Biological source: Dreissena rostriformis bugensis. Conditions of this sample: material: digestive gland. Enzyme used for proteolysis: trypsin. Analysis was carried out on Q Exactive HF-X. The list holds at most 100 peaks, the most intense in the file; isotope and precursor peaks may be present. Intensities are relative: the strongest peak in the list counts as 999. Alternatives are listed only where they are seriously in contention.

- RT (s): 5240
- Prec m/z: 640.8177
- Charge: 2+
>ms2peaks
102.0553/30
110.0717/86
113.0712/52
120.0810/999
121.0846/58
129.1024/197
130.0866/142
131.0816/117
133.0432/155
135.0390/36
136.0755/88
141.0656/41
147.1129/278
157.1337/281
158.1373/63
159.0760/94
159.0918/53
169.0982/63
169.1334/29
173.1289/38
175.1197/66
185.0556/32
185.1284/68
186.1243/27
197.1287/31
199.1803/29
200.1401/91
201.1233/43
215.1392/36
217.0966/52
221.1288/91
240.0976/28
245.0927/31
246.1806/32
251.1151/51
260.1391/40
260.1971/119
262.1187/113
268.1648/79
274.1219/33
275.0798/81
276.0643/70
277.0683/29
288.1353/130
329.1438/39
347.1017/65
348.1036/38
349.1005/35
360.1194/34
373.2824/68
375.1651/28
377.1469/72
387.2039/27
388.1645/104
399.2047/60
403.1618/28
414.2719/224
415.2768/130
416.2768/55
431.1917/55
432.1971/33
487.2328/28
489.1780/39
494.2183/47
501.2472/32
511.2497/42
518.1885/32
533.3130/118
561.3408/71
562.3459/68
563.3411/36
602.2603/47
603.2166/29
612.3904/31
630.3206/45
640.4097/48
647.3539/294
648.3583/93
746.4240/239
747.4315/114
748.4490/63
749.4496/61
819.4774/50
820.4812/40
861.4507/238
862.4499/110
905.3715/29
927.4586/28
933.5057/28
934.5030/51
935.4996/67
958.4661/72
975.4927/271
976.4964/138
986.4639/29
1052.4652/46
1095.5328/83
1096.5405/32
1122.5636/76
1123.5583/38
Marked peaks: 147.11 is y1 | 260.20 is y2 | 373.28 is y3 | 533.31 is y4 | 647.35 is y5 | 746.42 is y6 | 861.45 is y7 | 975.49 is y8 | 1122.56 is y9 | 159.08 is b2 | 129.10 is y1-H2O | 130.09 is y1-NH3 | 958.47 is y8-NH3 | 141.07 is b2-H2O | 288.14 is b3-H2O | 403.16 is b4-NH3 | 518.19 is b5-NH3 | 131.08 is a2 | 262.12 is internal-FN | 274.12 is internal-C(cam)L | 275.08 is internal-NC(cam) | 329.14 is internal-NDV | 377.15 is internal-FND | 387.20 is internal-C(cam)LI | 388.16 is internal-NC(cam)L | 487.23 is internal-VNC(cam)L | 489.18 is internal-DVNC(cam) | 501.25 is internal-NC(cam)LI | 120.08 is imm. F | 133.04 is imm. C(cam) | 121.08 is imm. F isotope | 648.36 is y5 isotope | 747.43 is y6 isotope | 862.45 is y7 isotope | 976.50 is y8 isotope | 1123.56 is y9 isotope
First choice: GTFNDVNC(cam)LIK
Posterior probability: 99%
PTMs: carbamidomethylation on C8; Protein: C-type lectin domain-containing protein (DPMN_163140, A0A9D4EW71); Position in protein: 370-380; Observed mass: 1279.621 Da